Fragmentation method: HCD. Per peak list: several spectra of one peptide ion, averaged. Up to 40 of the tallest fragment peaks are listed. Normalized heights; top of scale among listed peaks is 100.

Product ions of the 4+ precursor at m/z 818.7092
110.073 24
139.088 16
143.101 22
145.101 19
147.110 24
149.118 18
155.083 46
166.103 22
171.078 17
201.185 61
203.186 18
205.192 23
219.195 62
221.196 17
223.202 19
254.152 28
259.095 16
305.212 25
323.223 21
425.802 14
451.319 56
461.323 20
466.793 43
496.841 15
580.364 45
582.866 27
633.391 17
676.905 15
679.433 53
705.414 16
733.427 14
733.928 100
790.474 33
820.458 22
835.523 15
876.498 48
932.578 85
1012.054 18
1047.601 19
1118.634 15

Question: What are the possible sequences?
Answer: (itraq8)-K(itraq8)IAAGDTSNLGDTSTLADPGVVEK(itraq8)
Confidence: 99%
Other candidates: none found

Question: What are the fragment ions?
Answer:
733.928 b9++
932.578 y6+
451.319 y1+
679.433 y3+
876.498 b12++
155.083 internal PG
580.364 y2+
466.793 y6++
790.474 b10++
254.152 internal PGV
582.866 b6++
305.212 cleaved tag
461.323 b3++
1047.601 y7+
1012.054 b15-H2O++
633.391 b7++
835.523 y5+
676.905 b8++
496.841 b4++
1118.634 y8+
425.802 b2++

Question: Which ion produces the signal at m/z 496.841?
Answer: Ion b4++ is the peak at m/z 496.841: the first 4 residues (KIAA), charge 2+.